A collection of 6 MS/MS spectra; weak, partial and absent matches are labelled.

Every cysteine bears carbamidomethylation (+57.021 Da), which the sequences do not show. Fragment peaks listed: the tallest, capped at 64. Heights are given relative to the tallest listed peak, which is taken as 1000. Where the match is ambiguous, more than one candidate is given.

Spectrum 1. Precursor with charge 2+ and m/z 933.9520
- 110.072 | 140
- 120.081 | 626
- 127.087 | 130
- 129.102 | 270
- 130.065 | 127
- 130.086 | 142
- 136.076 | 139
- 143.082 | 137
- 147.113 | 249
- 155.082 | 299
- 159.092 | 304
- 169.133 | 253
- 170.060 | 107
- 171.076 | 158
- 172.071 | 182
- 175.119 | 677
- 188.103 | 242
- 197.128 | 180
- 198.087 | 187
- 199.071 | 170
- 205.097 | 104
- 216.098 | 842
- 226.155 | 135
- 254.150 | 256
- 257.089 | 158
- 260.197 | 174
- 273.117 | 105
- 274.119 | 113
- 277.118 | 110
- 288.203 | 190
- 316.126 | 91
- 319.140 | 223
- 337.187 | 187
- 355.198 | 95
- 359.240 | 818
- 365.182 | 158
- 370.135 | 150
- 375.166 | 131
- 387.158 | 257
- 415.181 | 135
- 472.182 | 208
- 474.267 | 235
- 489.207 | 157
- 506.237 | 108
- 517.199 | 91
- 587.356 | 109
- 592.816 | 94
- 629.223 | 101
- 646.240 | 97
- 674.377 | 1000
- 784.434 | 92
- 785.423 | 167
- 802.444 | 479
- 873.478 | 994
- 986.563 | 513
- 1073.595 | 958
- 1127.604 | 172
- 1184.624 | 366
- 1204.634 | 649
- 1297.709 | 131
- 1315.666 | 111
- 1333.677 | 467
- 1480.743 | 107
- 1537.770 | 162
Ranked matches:
1. NTNGFEMSLAQSLDAIR | confident
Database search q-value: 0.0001
Labelled peaks:
- 110.072 | 140 "unassigned"
- 120.081 | 626 "imm F"
- 127.087 | 130 "unassigned"
- 129.102 | 270 "unassigned"
- 130.065 | 127 "unassigned"
- 130.086 | 142 "unassigned"
- 136.076 | 139 "unassigned"
- 143.082 | 137 "unassigned"
- 147.113 | 249 "unassigned"
- 155.082 | 299 "unassigned"
- 159.092 | 304 "unassigned"
- 169.133 | 253 "unassigned"
- 170.060 | 107 "unassigned"
- 171.076 | 158 "unassigned"
- 172.071 | 182 "int NG"
- 175.119 | 677 "y1"
- 188.103 | 242 "a2"
- 197.128 | 180 "unassigned"
- 198.087 | 187 "b2-H2O"
- 199.071 | 170 "b2-NH3"
- 205.097 | 104 "int GF"
- 216.098 | 842 "b2"
- 226.155 | 135 "unassigned"
- 254.150 | 256 "unassigned"
- 257.089 | 158 "unassigned"
- 260.197 | 174 "unassigned"
- 273.117 | 105 "int TNG"
- 274.119 | 113 "unassigned"
- 277.118 | 110 "int FE"
- 288.203 | 190 "y2"
- 316.126 | 91 "unassigned"
- 319.140 | 223 "int NGF"
- 337.187 | 187 "unassigned"
- 355.198 | 95 "unassigned"
- 359.240 | 818 "y3"
- 365.182 | 158 "unassigned"
- 370.135 | 150 "b4-NH3"
- 375.166 | 131 "unassigned"
- 387.158 | 257 "b4"
- 415.181 | 135 "unassigned"
- 472.182 | 208 "unassigned"
- 474.267 | 235 "y4"
- 489.207 | 157 "unassigned"
- 506.237 | 108 "unassigned"
- 517.199 | 91 "b5-NH3"
- 587.356 | 109 "y5"
- 592.816 | 94 "unassigned"
- 629.223 | 101 "unassigned"
- 646.240 | 97 "unassigned"
- 674.377 | 1000 "y6"
- 784.434 | 92 "y7-H2O"
- 785.423 | 167 "unassigned"
- 802.444 | 479 "y7"
- 873.478 | 994 "y8"
- 986.563 | 513 "y9"
- 1073.595 | 958 "y10"
- 1127.604 | 172 "unassigned"
- 1184.624 | 366 "unassigned"
- 1204.634 | 649 "y11"
- 1297.709 | 131 "unassigned"
- 1315.666 | 111 "y12-H2O"
- 1333.677 | 467 "y12"
- 1480.743 | 107 "y13"
- 1537.770 | 162 "y14"

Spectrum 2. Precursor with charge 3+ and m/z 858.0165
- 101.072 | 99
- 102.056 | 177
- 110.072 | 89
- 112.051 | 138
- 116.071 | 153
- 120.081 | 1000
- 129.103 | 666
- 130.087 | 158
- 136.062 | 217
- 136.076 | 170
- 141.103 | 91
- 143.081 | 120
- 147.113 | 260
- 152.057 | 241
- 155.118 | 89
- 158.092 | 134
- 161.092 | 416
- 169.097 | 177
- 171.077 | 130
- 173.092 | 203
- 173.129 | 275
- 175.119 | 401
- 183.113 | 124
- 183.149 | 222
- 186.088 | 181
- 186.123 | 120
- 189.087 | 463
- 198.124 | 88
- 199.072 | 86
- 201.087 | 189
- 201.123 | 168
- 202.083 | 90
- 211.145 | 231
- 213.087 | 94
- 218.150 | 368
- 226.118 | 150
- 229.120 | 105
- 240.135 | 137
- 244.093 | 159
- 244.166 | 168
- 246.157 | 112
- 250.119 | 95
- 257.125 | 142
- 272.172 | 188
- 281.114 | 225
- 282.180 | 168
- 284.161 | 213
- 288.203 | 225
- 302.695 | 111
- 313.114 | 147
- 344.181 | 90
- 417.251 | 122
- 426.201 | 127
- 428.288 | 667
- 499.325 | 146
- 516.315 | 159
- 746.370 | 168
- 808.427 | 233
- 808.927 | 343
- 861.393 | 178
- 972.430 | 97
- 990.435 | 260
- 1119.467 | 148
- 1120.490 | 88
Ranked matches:
1. TSIDQSINYKDDS[+79.9663]S[+79.9663]DDEAPLAK | unlikely
2. TSIDQS[+79.9663]INYKDDS[+79.9663]SDDEAPLAK | unlikely
3. TSIDQS[+79.9663]INYKDDSS[+79.9663]DDEAPLAK | unlikely
4. TSIDQSINY[+79.9663]KDDS[+79.9663]SDDEAPLAK | unlikely
Labelled peaks, taking the likeliest candidate:
- 101.072 | 99 "imm Q"
- 102.056 | 177 "imm E"
- 110.072 | 89 "unassigned"
- 112.051 | 138 "unassigned"
- 116.071 | 153 "unassigned"
- 120.081 | 1000 "unassigned"
- 129.103 | 666 "y1-H2O"
- 130.087 | 158 "y1-NH3"
- 136.062 | 217 "unassigned"
- 136.076 | 170 "imm Y"
- 141.103 | 91 "unassigned"
- 143.081 | 120 "unassigned"
- 147.113 | 260 "y1"
- 152.057 | 241 "unassigned"
- 155.118 | 89 "unassigned"
- 158.092 | 134 "unassigned"
- 161.092 | 416 "a2"
- 169.097 | 177 "unassigned"
- 171.077 | 130 "b2-H2O"
- 173.092 | 203 "unassigned"
- 173.129 | 275 "unassigned"
- 175.119 | 401 "unassigned"
- 183.113 | 124 "unassigned"
- 183.149 | 222 "unassigned"
- 186.088 | 181 "unassigned"
- 186.123 | 120 "unassigned"
- 189.087 | 463 "b2"
- 198.124 | 88 "unassigned"
- 199.072 | 86 "unassigned"
- 201.087 | 189 "unassigned"
- 201.123 | 168 "y2-NH3"
- 202.083 | 90 "unassigned"
- 211.145 | 231 "unassigned"
- 213.087 | 94 "unassigned"
- 218.150 | 368 "y2"
- 226.118 | 150 "unassigned"
- 229.120 | 105 "unassigned"
- 240.135 | 137 "unassigned"
- 244.093 | 159 "unassigned"
- 244.166 | 168 "unassigned"
- 246.157 | 112 "unassigned"
- 250.119 | 95 "unassigned"
- 257.125 | 142 "unassigned"
- 272.172 | 188 "unassigned"
- 281.114 | 225 "unassigned"
- 282.180 | 168 "int APL"
- 284.161 | 213 "b3-H2O"
- 288.203 | 225 "unassigned"
- 302.695 | 111 "unassigned"
- 313.114 | 147 "unassigned"
- 344.181 | 90 "unassigned"
- 417.251 | 122 "unassigned"
- 426.201 | 127 "unassigned"
- 428.288 | 667 "y4"
- 499.325 | 146 "y5"
- 516.315 | 159 "unassigned"
- 746.370 | 168 "unassigned"
- 808.427 | 233 "unassigned"
- 808.927 | 343 "unassigned"
- 861.393 | 178 "unassigned"
- 972.430 | 97 "unassigned"
- 990.435 | 260 "unassigned"
- 1119.467 | 148 "unassigned"
- 1120.490 | 88 "unassigned"

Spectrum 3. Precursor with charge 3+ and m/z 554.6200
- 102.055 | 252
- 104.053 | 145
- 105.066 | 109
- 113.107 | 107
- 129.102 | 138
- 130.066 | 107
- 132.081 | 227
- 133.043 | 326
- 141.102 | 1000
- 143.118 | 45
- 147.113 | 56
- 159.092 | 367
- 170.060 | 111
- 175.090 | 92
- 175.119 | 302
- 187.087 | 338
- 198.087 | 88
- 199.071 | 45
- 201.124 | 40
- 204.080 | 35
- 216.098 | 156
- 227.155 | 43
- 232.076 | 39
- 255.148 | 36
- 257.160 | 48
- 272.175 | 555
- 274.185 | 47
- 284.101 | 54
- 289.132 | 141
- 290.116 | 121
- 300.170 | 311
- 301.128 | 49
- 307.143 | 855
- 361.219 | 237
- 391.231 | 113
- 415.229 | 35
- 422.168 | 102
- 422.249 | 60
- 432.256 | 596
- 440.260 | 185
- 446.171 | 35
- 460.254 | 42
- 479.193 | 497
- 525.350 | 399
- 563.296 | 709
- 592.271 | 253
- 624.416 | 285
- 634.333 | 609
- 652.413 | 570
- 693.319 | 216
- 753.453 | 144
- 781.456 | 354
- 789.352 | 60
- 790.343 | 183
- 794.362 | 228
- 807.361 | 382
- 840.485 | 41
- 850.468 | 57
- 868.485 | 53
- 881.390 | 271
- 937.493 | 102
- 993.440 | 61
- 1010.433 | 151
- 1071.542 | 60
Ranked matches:
1. RPVSIVESCAMASVR | confident
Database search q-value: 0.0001
Labelled peaks:
- 102.055 | 252 "imm E"
- 104.053 | 145 "imm M"
- 105.066 | 109 "unassigned"
- 113.107 | 107 "unassigned"
- 129.102 | 138 "unassigned"
- 130.066 | 107 "unassigned"
- 132.081 | 227 "unassigned"
- 133.043 | 326 "imm C(cam)"
- 141.102 | 1000 "unassigned"
- 143.118 | 45 "unassigned"
- 147.113 | 56 "unassigned"
- 159.092 | 367 "unassigned"
- 170.060 | 111 "unassigned"
- 175.090 | 92 "unassigned"
- 175.119 | 302 "y1"
- 187.087 | 338 "unassigned"
- 198.087 | 88 "unassigned"
- 199.071 | 45 "unassigned"
- 201.124 | 40 "unassigned"
- 204.080 | 35 "unassigned"
- 216.098 | 156 "unassigned"
- 227.155 | 43 "unassigned"
- 232.076 | 39 "unassigned"
- 255.148 | 36 "unassigned"
- 257.160 | 48 "y2-NH3"
- 272.175 | 555 "unassigned"
- 274.185 | 47 "y2"
- 284.101 | 54 "unassigned"
- 289.132 | 141 "unassigned"
- 290.116 | 121 "int MAS"
- 300.170 | 311 "unassigned"
- 301.128 | 49 "unassigned"
- 307.143 | 855 "unassigned"
- 361.219 | 237 "y3"
- 391.231 | 113 "b7(2+)"
- 415.229 | 35 "y4-NH3"
- 422.168 | 102 "unassigned"
- 422.249 | 60 "b4-H2O"
- 432.256 | 596 "y4"
- 440.260 | 185 "b4"
- 446.171 | 35 "unassigned"
- 460.254 | 42 "unassigned"
- 479.193 | 497 "unassigned"
- 525.350 | 399 "unassigned"
- 563.296 | 709 "y5"
- 592.271 | 253 "unassigned"
- 624.416 | 285 "a6"
- 634.333 | 609 "y6"
- 652.413 | 570 "b6"
- 693.319 | 216 "unassigned"
- 753.453 | 144 "unassigned"
- 781.456 | 354 "b7"
- 789.352 | 60 "unassigned"
- 790.343 | 183 "unassigned"
- 794.362 | 228 "y7"
- 807.361 | 382 "unassigned"
- 840.485 | 41 "unassigned"
- 850.468 | 57 "unassigned"
- 868.485 | 53 "b8"
- 881.390 | 271 "y8"
- 937.493 | 102 "unassigned"
- 993.440 | 61 "unassigned"
- 1010.433 | 151 "y9"
- 1071.542 | 60 "unassigned"

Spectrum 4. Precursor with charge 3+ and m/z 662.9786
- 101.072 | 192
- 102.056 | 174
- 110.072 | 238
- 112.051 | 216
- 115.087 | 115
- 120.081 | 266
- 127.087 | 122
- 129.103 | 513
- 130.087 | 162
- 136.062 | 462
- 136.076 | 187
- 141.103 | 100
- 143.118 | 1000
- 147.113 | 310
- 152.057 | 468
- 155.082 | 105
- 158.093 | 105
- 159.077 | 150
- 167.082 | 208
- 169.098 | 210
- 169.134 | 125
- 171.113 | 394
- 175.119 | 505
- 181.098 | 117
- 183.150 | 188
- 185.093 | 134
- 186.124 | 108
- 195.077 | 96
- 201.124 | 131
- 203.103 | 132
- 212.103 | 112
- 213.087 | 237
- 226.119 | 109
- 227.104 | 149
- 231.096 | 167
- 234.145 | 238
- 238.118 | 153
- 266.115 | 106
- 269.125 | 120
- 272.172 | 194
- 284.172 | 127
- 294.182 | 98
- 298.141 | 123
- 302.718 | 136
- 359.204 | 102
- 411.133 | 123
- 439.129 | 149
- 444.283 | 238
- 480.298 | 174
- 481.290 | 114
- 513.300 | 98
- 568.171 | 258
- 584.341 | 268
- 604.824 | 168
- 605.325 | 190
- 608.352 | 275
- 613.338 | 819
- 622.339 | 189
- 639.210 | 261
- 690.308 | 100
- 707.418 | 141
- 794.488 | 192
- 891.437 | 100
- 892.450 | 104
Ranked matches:
1. AVTEGTQLNT[+79.9663]PLAS[+79.9663]PLSK | likely
2. AVTEGT[+79.9663]QLNTPLAS[+79.9663]PLSK | unlikely
Labelled peaks, taking the likeliest candidate:
- 101.072 | 192 "imm Q"
- 102.056 | 174 "imm E"
- 110.072 | 238 "unassigned"
- 112.051 | 216 "unassigned"
- 115.087 | 115 "unassigned"
- 120.081 | 266 "unassigned"
- 127.087 | 122 "unassigned"
- 129.103 | 513 "y1-H2O"
- 130.087 | 162 "y1-NH3"
- 136.062 | 462 "unassigned"
- 136.076 | 187 "unassigned"
- 141.103 | 100 "unassigned"
- 143.118 | 1000 "a2"
- 147.113 | 310 "y1"
- 152.057 | 468 "unassigned"
- 155.082 | 105 "unassigned"
- 158.093 | 105 "unassigned"
- 159.077 | 150 "unassigned"
- 167.082 | 208 "unassigned"
- 169.098 | 210 "unassigned"
- 169.134 | 125 "unassigned"
- 171.113 | 394 "b2"
- 175.119 | 505 "unassigned"
- 181.098 | 117 "unassigned"
- 183.150 | 188 "unassigned"
- 185.093 | 134 "unassigned"
- 186.124 | 108 "unassigned"
- 195.077 | 96 "unassigned"
- 201.124 | 131 "unassigned"
- 203.103 | 132 "unassigned"
- 212.103 | 112 "unassigned"
- 213.087 | 237 "unassigned"
- 226.119 | 109 "unassigned"
- 227.104 | 149 "unassigned"
- 231.096 | 167 "unassigned"
- 234.145 | 238 "y2"
- 238.118 | 153 "unassigned"
- 266.115 | 106 "unassigned"
- 269.125 | 120 "unassigned"
- 272.172 | 194 "unassigned"
- 284.172 | 127 "unassigned"
- 294.182 | 98 "unassigned"
- 298.141 | 123 "unassigned"
- 302.718 | 136 "unassigned"
- 359.204 | 102 "unassigned"
- 411.133 | 123 "unassigned"
- 439.129 | 149 "unassigned"
- 444.283 | 238 "y4"
- 480.298 | 174 "unassigned"
- 481.290 | 114 "unassigned"
- 513.300 | 98 "y5-H3PO4"
- 568.171 | 258 "unassigned"
- 584.341 | 268 "y6-H3PO4"
- 604.824 | 168 "unassigned"
- 605.325 | 190 "unassigned"
- 608.352 | 275 "unassigned"
- 613.338 | 819 "unassigned"
- 622.339 | 189 "unassigned"
- 639.210 | 261 "unassigned"
- 690.308 | 100 "unassigned"
- 707.418 | 141 "unassigned"
- 794.488 | 192 "unassigned"
- 891.437 | 100 "unassigned"
- 892.450 | 104 "y8"

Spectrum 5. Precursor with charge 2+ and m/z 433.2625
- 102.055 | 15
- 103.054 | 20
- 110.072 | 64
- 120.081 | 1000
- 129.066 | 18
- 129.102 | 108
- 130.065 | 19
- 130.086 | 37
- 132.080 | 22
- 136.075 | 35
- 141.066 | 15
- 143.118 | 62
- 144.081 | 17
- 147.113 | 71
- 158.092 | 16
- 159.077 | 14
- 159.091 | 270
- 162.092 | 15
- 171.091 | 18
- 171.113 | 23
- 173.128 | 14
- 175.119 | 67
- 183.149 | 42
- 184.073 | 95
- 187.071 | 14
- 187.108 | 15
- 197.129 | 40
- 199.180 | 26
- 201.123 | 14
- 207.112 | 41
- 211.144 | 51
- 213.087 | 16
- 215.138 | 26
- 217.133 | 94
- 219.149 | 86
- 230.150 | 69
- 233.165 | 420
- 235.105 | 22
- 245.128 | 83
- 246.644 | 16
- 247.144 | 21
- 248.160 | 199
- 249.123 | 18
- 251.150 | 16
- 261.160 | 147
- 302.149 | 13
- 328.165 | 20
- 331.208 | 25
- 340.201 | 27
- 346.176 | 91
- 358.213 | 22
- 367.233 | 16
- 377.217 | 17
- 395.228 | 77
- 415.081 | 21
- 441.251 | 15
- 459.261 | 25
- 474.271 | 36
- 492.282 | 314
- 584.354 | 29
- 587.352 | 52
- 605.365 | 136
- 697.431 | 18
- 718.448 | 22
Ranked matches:
1. FLLPFTK | confident
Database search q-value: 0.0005
Labelled peaks:
- 102.055 | 15 "unassigned"
- 103.054 | 20 "unassigned"
- 110.072 | 64 "unassigned"
- 120.081 | 1000 "imm F"
- 129.066 | 18 "unassigned"
- 129.102 | 108 "y1-H2O"
- 130.065 | 19 "unassigned"
- 130.086 | 37 "y1-NH3"
- 132.080 | 22 "unassigned"
- 136.075 | 35 "unassigned"
- 141.066 | 15 "unassigned"
- 143.118 | 62 "unassigned"
- 144.081 | 17 "unassigned"
- 147.113 | 71 "y1"
- 158.092 | 16 "unassigned"
- 159.077 | 14 "unassigned"
- 159.091 | 270 "unassigned"
- 162.092 | 15 "unassigned"
- 171.091 | 18 "unassigned"
- 171.113 | 23 "unassigned"
- 173.128 | 14 "unassigned"
- 175.119 | 67 "unassigned"
- 183.149 | 42 "int LP-CO"
- 184.073 | 95 "unassigned"
- 187.071 | 14 "unassigned"
- 187.108 | 15 "unassigned"
- 197.129 | 40 "unassigned"
- 199.180 | 26 "unassigned"
- 201.123 | 14 "unassigned"
- 207.112 | 41 "unassigned"
- 211.144 | 51 "int LP"
- 213.087 | 16 "unassigned"
- 215.138 | 26 "unassigned"
- 217.133 | 94 "int PF-CO"
- 219.149 | 86 "unassigned"
- 230.150 | 69 "y2-H2O"
- 233.165 | 420 "a2"
- 235.105 | 22 "unassigned"
- 245.128 | 83 "int PF"
- 246.644 | 16 "y4(2+)"
- 247.144 | 21 "unassigned"
- 248.160 | 199 "y2"
- 249.123 | 18 "int FT"
- 251.150 | 16 "unassigned"
- 261.160 | 147 "b2"
- 302.149 | 13 "unassigned"
- 328.165 | 20 "int PFT-H2O"
- 331.208 | 25 "unassigned"
- 340.201 | 27 "unassigned"
- 346.176 | 91 "int PFT"
- 358.213 | 22 "int LPF"
- 367.233 | 16 "unassigned"
- 377.217 | 17 "y3-H2O"
- 395.228 | 77 "y3"
- 415.081 | 21 "unassigned"
- 441.251 | 15 "unassigned"
- 459.261 | 25 "int LPFT"
- 474.271 | 36 "y4-H2O"
- 492.282 | 314 "y4"
- 584.354 | 29 "unassigned"
- 587.352 | 52 "y5-H2O"
- 605.365 | 136 "y5"
- 697.431 | 18 "unassigned"
- 718.448 | 22 "y6"

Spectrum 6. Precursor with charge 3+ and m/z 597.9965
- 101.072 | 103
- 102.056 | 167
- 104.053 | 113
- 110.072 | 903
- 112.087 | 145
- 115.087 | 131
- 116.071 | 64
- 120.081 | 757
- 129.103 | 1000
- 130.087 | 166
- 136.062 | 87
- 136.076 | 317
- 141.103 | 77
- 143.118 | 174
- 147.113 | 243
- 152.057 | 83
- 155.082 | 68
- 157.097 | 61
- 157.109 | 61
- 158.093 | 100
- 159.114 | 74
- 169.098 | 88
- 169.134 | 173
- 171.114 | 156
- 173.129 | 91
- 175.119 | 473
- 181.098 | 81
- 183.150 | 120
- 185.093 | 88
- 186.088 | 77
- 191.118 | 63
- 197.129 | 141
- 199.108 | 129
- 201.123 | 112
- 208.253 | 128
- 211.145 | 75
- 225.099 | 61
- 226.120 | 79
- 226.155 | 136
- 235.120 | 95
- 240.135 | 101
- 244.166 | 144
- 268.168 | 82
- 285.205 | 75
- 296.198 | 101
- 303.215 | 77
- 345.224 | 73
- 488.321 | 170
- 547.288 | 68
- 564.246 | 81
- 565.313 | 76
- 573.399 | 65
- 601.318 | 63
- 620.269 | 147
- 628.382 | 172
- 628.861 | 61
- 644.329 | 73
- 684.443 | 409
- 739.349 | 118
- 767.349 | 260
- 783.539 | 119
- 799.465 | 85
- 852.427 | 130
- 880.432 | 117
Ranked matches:
1. RYENGFILDPVVITR | confident
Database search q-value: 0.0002
Labelled peaks:
- 101.072 | 103 "unassigned"
- 102.056 | 167 "imm E"
- 104.053 | 113 "unassigned"
- 110.072 | 903 "unassigned"
- 112.087 | 145 "imm R-NH3"
- 115.087 | 131 "unassigned"
- 116.071 | 64 "unassigned"
- 120.081 | 757 "imm F"
- 129.103 | 1000 "unassigned"
- 130.087 | 166 "unassigned"
- 136.062 | 87 "unassigned"
- 136.076 | 317 "imm Y"
- 141.103 | 77 "unassigned"
- 143.118 | 174 "unassigned"
- 147.113 | 243 "unassigned"
- 152.057 | 83 "unassigned"
- 155.082 | 68 "unassigned"
- 157.097 | 61 "unassigned"
- 157.109 | 61 "y1-H2O"
- 158.093 | 100 "y1-NH3"
- 159.114 | 74 "unassigned"
- 169.098 | 88 "unassigned"
- 169.134 | 173 "unassigned"
- 171.114 | 156 "unassigned"
- 173.129 | 91 "unassigned"
- 175.119 | 473 "y1"
- 181.098 | 81 "unassigned"
- 183.150 | 120 "unassigned"
- 185.093 | 88 "unassigned"
- 186.088 | 77 "unassigned"
- 191.118 | 63 "unassigned"
- 197.129 | 141 "unassigned"
- 199.108 | 129 "unassigned"
- 201.123 | 112 "unassigned"
- 208.253 | 128 "unassigned"
- 211.145 | 75 "unassigned"
- 225.099 | 61 "unassigned"
- 226.120 | 79 "unassigned"
- 226.155 | 136 "unassigned"
- 235.120 | 95 "unassigned"
- 240.135 | 101 "unassigned"
- 244.166 | 144 "unassigned"
- 268.168 | 82 "unassigned"
- 285.205 | 75 "unassigned"
- 296.198 | 101 "int PVV"
- 303.215 | 77 "unassigned"
- 345.224 | 73 "unassigned"
- 488.321 | 170 "y4"
- 547.288 | 68 "unassigned"
- 564.246 | 81 "unassigned"
- 565.313 | 76 "unassigned"
- 573.399 | 65 "unassigned"
- 601.318 | 63 "unassigned"
- 620.269 | 147 "b5"
- 628.382 | 172 "unassigned"
- 628.861 | 61 "unassigned"
- 644.329 | 73 "b11-NH3(2+)"
- 684.443 | 409 "y6"
- 739.349 | 118 "a6"
- 767.349 | 260 "b6"
- 783.539 | 119 "unassigned"
- 799.465 | 85 "y7"
- 852.427 | 130 "unassigned"
- 880.432 | 117 "b7"

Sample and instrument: Sample from Neurospora crassa. The digestion used trypsin. These spectra were measured on Q Exactive.